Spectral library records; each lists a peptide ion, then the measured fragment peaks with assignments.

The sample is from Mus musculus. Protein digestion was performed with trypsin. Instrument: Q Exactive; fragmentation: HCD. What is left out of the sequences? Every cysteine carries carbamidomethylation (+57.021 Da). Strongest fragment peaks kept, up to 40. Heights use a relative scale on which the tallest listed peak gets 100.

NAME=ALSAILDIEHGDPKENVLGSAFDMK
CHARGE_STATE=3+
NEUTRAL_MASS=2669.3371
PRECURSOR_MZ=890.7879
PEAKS
> 107.967 -> 7
> 110.071 -> 7 = H immonium
> 120.081 -> 9 = F immonium
> 129.103 -> 37 = y(1)-H2O
> 130.086 -> 7 = y(1)-NH3
> 136.076 -> 7
> 147.113 -> 17 = y(1)
> 157.134 -> 100 = a(2)
> 185.128 -> 66 = b(2)
> 226.156 -> 19 = int(PK)
> 239.094 -> 7
> 254.150 -> 27 = b(3)-H2O
> 272.161 -> 35 = b(3)
> 278.154 -> 49 = y(2)
> 325.186 -> 50 = b(4)-H2O
> 343.196 -> 40 = b(4)
> 359.029 -> 7
> 428.286 -> 16 = a(5)
> 456.281 -> 26 = b(5)
> 568.309 -> 7 = int(PKENV)
> 718.366 -> 88 = y(13)²⁺
> 755.342 -> 30 = y(7)
> 780.355 -> 17
> 829.748 -> 17
> 868.417 -> 29 = y(8)
> 873.420 -> 7
> 893.435 -> 9
> 1051.497 -> 44 = y(19)²⁺
> 1081.529 -> 9 = y(10)
> 1108.029 -> 22 = y(20)²⁺
> 1108.545 -> 44
> 1165.067 -> 17
> 1200.076 -> 7 = y(22)²⁺
> 1201.072 -> 10
> 1210.572 -> 9 = y(11)
> 1235.630 -> 56 = b(12)
> 1243.624 -> 36 = y(23)²⁺
> 1244.602 -> 20
> 1348.645 -> 8
> 1435.720 -> 33 = y(13)
Assignment confidence: firm

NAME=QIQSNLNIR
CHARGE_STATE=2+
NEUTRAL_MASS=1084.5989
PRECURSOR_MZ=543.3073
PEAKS
> 101.071 -> 66 = a(1)
> 110.072 -> 9
> 127.450 -> 7
> 129.066 -> 15
> 129.102 -> 14
> 130.086 -> 13
> 130.095 -> 6
> 136.076 -> 41
> 143.118 -> 52
> 145.540 -> 6
> 147.113 -> 11
> 171.113 -> 13
> 171.149 -> 29
> 175.119 -> 37 = y(1)
> 187.145 -> 10
> 196.144 -> 54
> 197.129 -> 72
> 214.155 -> 76 = a(2)
> 216.097 -> 8 = int(QS)
> 224.139 -> 27 = b(2)-H2O
> 225.123 -> 14 = b(2)-NH3
> 242.149 -> 11 = b(2)
> 288.203 -> 10 = y(2)
> 353.181 -> 13 = b(3)-NH3
> 402.245 -> 15 = y(3)
> 413.727 -> 7 = y(7)-H2O²⁺
> 416.190 -> 10
> 435.161 -> 14
> 462.196 -> 7
> 480.670 -> 100
> 515.329 -> 14 = y(4)
> 534.300 -> 88 = prec-H2O²⁺
> 601.249 -> 11
> 628.146 -> 9
> 629.371 -> 22 = y(5)
> 714.325 -> 26
> 716.404 -> 81 = y(6)
> 827.438 -> 11 = y(7)-NH3
> 844.463 -> 83 = y(7)
> 885.385 -> 8
Assignment confidence: firm